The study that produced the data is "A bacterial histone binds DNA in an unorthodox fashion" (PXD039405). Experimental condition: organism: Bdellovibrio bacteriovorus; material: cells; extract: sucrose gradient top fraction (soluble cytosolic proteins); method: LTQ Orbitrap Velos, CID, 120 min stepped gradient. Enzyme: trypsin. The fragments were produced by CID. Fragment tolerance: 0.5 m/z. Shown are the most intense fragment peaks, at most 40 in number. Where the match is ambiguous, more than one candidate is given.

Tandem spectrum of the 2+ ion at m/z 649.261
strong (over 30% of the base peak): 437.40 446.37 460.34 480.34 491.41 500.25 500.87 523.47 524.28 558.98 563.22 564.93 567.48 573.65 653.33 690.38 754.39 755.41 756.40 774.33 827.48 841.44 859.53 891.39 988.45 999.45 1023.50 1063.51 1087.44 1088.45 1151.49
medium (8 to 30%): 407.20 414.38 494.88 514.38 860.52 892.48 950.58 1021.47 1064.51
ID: SM[+15.9949]GDHTEMM[+15.9949]VK - 0.65; alternatively SM[+15.9949]GDHTEM[+15.9949]MVK - 0.35
The site of the modification is ambiguous.
Source protein: Acetyl-CoA acetyltransferase (B9G79_08785, A0A1Z3N869)
Position in protein: 178-188
Precursor neutral mass: 1296.507 Da
Peak labels (best match):
* 407.20 = b4
* 446.37 = y7²⁺
* 494.88 = y8-H2O²⁺
* 653.33 = y5
* 754.39 = y6
* 755.41 = y6 M+1
* 774.33 = b7
* 891.39 = y7
* 892.48 = y7 M+1
* 1063.51 = y9
* 1064.51 = y9 M+1
* 1151.49 = b10